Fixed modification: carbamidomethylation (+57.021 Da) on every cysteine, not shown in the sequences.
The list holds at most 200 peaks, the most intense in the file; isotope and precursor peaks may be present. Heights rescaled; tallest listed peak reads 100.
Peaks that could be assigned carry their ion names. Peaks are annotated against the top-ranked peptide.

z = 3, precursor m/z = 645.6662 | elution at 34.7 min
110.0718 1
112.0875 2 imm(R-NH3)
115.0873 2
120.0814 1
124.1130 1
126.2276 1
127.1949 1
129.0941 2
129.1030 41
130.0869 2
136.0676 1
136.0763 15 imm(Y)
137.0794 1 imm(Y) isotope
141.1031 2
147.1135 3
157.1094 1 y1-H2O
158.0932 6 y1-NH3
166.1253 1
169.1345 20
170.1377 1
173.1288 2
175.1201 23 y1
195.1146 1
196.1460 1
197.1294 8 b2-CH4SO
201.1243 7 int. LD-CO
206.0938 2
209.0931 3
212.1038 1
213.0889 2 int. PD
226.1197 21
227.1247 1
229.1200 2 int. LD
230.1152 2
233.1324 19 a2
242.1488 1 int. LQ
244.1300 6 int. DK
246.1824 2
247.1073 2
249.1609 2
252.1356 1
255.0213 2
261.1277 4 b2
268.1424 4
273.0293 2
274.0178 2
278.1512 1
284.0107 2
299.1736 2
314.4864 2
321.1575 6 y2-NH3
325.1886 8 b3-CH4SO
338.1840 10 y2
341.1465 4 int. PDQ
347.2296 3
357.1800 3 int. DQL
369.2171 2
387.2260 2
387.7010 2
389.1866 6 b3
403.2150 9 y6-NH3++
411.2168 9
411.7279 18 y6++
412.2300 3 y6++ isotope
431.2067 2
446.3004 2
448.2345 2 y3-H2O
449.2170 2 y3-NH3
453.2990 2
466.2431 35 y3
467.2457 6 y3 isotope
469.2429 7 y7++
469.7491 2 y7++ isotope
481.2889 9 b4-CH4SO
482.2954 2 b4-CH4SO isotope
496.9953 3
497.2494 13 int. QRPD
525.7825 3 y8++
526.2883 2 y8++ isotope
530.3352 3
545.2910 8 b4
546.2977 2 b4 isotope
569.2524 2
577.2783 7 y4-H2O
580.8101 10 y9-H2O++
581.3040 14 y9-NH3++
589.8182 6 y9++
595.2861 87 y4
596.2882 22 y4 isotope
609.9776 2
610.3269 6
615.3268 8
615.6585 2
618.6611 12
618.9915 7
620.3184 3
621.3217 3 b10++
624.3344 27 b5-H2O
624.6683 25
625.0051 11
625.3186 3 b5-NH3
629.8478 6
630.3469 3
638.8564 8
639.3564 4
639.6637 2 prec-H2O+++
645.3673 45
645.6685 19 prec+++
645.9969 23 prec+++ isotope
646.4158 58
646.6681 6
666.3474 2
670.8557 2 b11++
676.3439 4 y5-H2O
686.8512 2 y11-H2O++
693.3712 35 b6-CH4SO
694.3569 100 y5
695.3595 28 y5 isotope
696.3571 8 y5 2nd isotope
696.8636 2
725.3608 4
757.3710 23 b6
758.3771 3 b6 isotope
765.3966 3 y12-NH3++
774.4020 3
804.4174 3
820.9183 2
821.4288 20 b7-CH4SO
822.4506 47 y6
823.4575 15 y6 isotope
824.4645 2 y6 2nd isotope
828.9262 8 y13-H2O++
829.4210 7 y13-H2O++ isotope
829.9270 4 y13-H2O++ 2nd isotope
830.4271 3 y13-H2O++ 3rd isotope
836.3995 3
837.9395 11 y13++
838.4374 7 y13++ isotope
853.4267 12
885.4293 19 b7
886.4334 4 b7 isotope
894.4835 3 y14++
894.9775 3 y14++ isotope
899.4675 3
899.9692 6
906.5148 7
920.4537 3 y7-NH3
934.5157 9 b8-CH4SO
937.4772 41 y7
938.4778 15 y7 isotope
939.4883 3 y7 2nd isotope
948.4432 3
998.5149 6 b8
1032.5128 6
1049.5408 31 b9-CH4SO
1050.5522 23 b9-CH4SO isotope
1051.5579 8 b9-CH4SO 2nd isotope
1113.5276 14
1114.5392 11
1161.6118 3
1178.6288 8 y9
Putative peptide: M[+15.9949]LQRPDQLDKVEQYR - firm, 99%
Elemental formula: C82H135N25O27S | Mass error: +4.5 ppm | Bond coverage: 13 of 14 | From protein: Exocyst complex component 3 (EXOC3, O60645) | Precursor neutral mass: 1933.977 Da

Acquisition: The sample analysed here came from Homo sapiens. Fragmentation was carried out by HCD.